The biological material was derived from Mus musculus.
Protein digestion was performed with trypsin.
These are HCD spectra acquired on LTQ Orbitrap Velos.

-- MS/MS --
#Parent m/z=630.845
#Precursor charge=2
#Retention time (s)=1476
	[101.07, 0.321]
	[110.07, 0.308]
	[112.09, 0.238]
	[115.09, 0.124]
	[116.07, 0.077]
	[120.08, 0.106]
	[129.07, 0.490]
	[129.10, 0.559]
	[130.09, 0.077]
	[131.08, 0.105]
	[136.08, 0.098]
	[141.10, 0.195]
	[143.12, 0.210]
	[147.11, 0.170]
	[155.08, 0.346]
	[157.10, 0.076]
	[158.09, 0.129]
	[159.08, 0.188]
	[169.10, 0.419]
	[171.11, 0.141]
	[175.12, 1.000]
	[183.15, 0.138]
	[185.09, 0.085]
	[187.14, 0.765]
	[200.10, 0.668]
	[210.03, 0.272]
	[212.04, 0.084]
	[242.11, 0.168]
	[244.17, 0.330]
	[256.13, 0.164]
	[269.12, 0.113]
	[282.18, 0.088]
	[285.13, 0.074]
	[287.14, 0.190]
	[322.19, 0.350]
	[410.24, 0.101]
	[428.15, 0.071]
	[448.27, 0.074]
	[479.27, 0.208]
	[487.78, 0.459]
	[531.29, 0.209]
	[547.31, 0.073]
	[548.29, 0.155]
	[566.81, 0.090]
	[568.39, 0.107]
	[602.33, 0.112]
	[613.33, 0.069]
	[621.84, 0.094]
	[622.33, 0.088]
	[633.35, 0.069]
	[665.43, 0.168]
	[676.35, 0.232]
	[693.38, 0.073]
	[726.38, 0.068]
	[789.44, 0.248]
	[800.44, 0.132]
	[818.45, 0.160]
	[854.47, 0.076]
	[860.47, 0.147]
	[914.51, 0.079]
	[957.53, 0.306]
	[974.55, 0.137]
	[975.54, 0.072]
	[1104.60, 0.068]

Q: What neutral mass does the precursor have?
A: The value is 1259.675 Da, the product of (m/z − 1.00728) and 2.

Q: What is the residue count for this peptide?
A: 12 residues in total.

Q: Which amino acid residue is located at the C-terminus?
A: Residue: arginine (R).

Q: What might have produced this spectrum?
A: GAASPAIQSFRR 0.99

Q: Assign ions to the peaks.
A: a2 101.07 | imm. R-NH3 112.09 | imm. F 120.08 | b2 129.07 | int. AS-CO 131.08 | int. PA-CO 141.10 | y1-NH3 158.09 | int. AS 159.08 | int. PA 169.10 | y1 175.12 | int. SP 185.09 | b3 200.10 | int. ASP 256.13 | int. PAI 282.18 | b4 287.14 | int. PAIQ 410.24 | y8-NH3++ 479.27 | y8++ 487.78 | y9++ 531.29 | y4-H2O 547.31 | y4-NH3 548.29 | y10++ 566.81 | y11++ 602.33 | prec-H2O++ 621.84 | prec-NH3++ 622.33 | y5-NH3 676.35 | y5 693.38 | y6-NH3 789.44 | y7-NH3 860.47 | y8-NH3 957.53 | y8 974.55

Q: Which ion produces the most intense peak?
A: The identity of the m/z 175.12 peak is y1: the last residue (R), charge 1+.

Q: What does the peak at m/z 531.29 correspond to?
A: It is y9++ at m/z 531.29: the last 9 residues (SPAIQSFRR), charge 2+.